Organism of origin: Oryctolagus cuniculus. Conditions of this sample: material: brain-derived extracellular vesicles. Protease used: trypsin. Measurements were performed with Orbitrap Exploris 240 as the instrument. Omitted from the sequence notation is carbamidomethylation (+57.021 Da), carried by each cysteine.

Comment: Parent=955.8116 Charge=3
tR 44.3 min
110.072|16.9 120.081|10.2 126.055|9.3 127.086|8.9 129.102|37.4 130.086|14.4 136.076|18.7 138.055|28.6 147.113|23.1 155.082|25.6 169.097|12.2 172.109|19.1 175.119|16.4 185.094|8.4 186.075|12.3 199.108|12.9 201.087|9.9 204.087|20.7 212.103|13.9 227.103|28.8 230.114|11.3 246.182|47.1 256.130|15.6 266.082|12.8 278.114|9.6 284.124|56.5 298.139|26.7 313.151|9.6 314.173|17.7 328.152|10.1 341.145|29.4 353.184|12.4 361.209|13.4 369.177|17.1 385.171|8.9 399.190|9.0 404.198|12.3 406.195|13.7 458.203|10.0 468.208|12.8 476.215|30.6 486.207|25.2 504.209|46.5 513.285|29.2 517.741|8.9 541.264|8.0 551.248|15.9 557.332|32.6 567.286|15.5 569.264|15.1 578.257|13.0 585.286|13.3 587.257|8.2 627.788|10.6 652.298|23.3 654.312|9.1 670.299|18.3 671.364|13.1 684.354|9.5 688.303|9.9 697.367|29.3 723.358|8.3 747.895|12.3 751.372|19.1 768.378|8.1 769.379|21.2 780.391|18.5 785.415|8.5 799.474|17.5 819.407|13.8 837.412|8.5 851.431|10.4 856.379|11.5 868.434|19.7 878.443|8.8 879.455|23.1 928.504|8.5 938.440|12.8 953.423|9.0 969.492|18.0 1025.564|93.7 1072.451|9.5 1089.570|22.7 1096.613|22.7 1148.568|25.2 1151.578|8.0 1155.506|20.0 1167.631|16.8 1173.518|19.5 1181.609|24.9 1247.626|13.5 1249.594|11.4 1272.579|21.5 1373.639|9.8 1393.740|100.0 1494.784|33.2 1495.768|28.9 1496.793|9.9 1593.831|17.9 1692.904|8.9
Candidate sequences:
1. YGPGEPSPASETVVTPEAAPEKNPVDVK, probability 99%
PTMs: none | Formula: C126H197N31O45 | Monoisotopic mass: 2864.4080 Da | Mass error: +1.7 ppm | Explained intensity: 63% | Backbone bonds with an ion: 18 of 27 | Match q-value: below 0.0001 | Protein: Neural cell adhesion molecule L1 (L1CAM, G1TR57) | Species: Oryctolagus cuniculus
Peak identities: 147.113 is y1 | 246.182 is y2 | 361.209 is y3 | 557.332 is y5 | 671.364 is y6 | 799.474 is y7 | 928.504 is y8 | 1025.564 is y9 | 513.285 is y9(2+) | 1096.613 is y10 | 1167.631 is y11 | 1393.740 is y13 | 697.367 is y13(2+) | 1494.784 is y14 | 747.895 is y14(2+) | 1593.831 is y15 | 1692.904 is y16 | 1089.570 is y21(2+) | 1181.609 is y23(2+) | 504.209 is b5 | 688.303 is b7 | 856.379 is b9 | 1072.451 is b11 | 1173.518 is b12 | 1272.579 is b13 | 129.102 is y1-18 | 130.086 is y1-17 | 486.207 is b5-18 | 1155.506 is b12-18 | 476.215 is a5 | 127.086 is GP-28 internal | 155.082 is GP internal | 169.097 is PA internal | 185.094 is PS internal | 199.108 is TP internal | 201.087 is EA internal | 212.103 is NP internal | 227.103 is EP internal | 256.130 is SPA internal | 284.124 is PGE internal | 298.139 is PEA internal | 314.173 is VDV internal | 328.152 is TPE internal | 341.145 is GPGE internal | 353.184 is PSPA internal | 369.177 is PEAA internal | 385.171 is PASE internal | 399.190 is TPEA internal | 468.208 is PGEPS internal | 585.286 is PASETV internal | 136.076 is immonium Y